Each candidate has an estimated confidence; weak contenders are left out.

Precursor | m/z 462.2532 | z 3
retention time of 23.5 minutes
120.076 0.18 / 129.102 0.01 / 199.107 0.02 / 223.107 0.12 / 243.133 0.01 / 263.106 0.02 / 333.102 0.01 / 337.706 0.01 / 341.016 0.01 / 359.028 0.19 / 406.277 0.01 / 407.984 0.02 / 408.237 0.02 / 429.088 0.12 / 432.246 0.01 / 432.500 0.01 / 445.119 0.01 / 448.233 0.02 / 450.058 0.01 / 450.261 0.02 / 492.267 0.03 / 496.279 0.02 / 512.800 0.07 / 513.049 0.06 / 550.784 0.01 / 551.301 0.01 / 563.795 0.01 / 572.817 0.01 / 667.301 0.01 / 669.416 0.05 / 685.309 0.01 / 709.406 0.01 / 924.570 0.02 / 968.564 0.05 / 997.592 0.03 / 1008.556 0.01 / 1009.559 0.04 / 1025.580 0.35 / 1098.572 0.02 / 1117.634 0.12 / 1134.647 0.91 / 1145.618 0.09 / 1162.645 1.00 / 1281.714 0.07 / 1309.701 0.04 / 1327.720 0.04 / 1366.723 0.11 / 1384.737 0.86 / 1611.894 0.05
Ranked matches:
  KRIRDLGEGHFG, probability 0.99
Formula: C60H97N21O17; Theoretical neutral mass: 1383.7371 Da; Protein match: Tyrosine-protein kinase JAK1 (JAK1, P23458); Location: 876-887; Protein's organism: Homo sapiens
Assigned peaks: y2 223.107; b10-H2O^2+ 572.817; b5 669.416; b8 968.564; a9 997.592; b9-NH3 1008.556; b9 1025.580; a10 1134.647; b10-NH3 1145.618; b10 1162.645; a11 1281.714; b11 1309.701; precursor 1384.737

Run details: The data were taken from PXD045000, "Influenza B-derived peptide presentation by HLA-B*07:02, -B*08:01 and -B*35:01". Derived from Homo sapiens. Conditions of this sample: strain: C1R.B*07:02; material: B-lymphoblastoid cells; genotype: transfected with HLA-B*07:02; treatment: uninfected; extract: HLA class I peptides immunopurified with W6/32 antibody; fraction: pool 3. Data were acquired on peptides that had not been treated with a protease. The data come from Q Exactive.